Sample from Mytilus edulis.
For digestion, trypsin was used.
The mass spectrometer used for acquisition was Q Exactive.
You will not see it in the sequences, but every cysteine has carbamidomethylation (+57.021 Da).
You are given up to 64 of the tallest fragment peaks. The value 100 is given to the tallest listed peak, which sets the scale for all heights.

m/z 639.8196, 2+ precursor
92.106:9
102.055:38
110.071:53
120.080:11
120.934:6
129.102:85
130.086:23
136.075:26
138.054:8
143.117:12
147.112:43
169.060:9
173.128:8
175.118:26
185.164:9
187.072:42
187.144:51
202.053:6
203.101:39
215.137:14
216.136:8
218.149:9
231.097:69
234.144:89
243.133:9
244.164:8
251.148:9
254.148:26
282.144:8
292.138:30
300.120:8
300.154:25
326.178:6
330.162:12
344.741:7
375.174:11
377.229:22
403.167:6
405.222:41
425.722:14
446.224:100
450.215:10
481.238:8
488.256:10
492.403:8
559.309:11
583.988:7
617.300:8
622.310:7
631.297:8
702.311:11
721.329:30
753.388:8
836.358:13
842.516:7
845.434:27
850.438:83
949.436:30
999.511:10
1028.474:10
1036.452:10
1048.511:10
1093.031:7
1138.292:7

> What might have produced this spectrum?
EGIEPGHIPDSK (0.99)

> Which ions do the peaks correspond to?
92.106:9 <?>
102.055:38 <a1+>
110.071:53 <imm H>
120.080:11 <?>
120.934:6 <?>
129.102:85 <y1-H2O+>
130.086:23 <y1-NH3+>
136.075:26 <?>
138.054:8 <?>
143.117:12 <?>
147.112:43 <y1+>
169.060:9 <b2-H2O+>
173.128:8 <?>
175.118:26 <?>
185.164:9 <?>
187.072:42 <b2+>
187.144:51 <?>
202.053:6 <?>
203.101:39 <?>
215.137:14 <int. IE-CO>
216.136:8 <y2-H2O+>
218.149:9 <?>
231.097:69 <?>
234.144:89 <y2+>
243.133:9 <int. IE>
244.164:8 <?>
251.148:9 <int. HI>
254.148:26 <?>
282.144:8 <b3-H2O+>
292.138:30 <int. PGH>
300.120:8 <int. PDS>
300.154:25 <b3+>
326.178:6 <?>
330.162:12 <?>
344.741:7 <?>
375.174:11 <?>
377.229:22 <?>
403.167:6 <?>
405.222:41 <int. PGHI>
425.722:14 <y8++>
446.224:100 <y4+>
450.215:10 <?>
481.238:8 <y9-H2O++>
488.256:10 <?>
492.403:8 <?>
559.309:11 <y5+>
583.988:7 <?>
617.300:8 <int. PGHIPD>
622.310:7 <?>
631.297:8 <parent-NH3++>
702.311:11 <b7-H2O+>
721.329:30 <?>
753.388:8 <y7+>
836.358:13 <?>
842.516:7 <?>
845.434:27 <?>
850.438:83 <y8+>
949.436:30 <?>
999.511:10 <?>
1028.474:10 <?>
1036.452:10 <?>
1048.511:10 <?>
1093.031:7 <?>
1138.292:7 <?>

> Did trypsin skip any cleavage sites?
No site was missed.